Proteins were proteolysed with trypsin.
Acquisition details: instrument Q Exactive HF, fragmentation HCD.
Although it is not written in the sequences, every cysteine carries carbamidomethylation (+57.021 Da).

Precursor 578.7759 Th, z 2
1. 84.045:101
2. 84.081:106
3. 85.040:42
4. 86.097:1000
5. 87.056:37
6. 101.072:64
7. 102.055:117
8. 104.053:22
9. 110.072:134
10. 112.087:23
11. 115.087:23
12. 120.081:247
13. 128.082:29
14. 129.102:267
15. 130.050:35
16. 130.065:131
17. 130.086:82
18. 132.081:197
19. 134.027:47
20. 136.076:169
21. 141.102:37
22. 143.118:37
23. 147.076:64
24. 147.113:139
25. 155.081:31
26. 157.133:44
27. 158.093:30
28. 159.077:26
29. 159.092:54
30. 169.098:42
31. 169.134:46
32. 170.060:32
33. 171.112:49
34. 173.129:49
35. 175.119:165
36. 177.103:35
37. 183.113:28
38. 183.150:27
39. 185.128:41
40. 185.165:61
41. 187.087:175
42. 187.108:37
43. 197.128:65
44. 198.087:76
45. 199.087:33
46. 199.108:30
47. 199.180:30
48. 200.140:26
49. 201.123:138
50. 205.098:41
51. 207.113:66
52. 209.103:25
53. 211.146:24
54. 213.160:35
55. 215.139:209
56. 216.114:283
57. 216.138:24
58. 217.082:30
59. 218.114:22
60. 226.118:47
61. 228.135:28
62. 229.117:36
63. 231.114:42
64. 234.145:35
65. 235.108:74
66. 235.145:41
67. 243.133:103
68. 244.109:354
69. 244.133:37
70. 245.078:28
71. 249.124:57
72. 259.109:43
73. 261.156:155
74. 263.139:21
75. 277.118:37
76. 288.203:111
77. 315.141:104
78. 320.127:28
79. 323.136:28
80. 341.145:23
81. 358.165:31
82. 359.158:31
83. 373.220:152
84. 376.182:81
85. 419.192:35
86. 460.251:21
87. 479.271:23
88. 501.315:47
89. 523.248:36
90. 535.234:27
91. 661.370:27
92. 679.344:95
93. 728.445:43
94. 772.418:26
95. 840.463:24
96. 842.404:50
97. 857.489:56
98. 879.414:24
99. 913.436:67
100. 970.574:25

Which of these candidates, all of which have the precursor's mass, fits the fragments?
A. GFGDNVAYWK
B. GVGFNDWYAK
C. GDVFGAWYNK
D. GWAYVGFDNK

D - GWAYVGFDNK. Matches (b and y ions) = 2 for A, 1 for B, 3 for C and 9 for D.

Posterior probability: 99%
Assigned peaks: {"y1": 147.113, "y2": 261.156, "y3": 376.182, "y4": 523.248, "y6": 679.344, "y7": 842.404, "y8": 913.436, "b2": 244.109, "b3": 315.141, "y1-H2O": 129.102, "y1-NH3": 130.086, "y2-NH3": 244.133, "y3-NH3": 359.158, "a2": 216.114, "int VGFD": 419.192, "imm. K-NH3": 84.081, "imm. N": 87.056, "imm. F": 120.081, "imm. Y": 136.076, "imm. W": 159.092}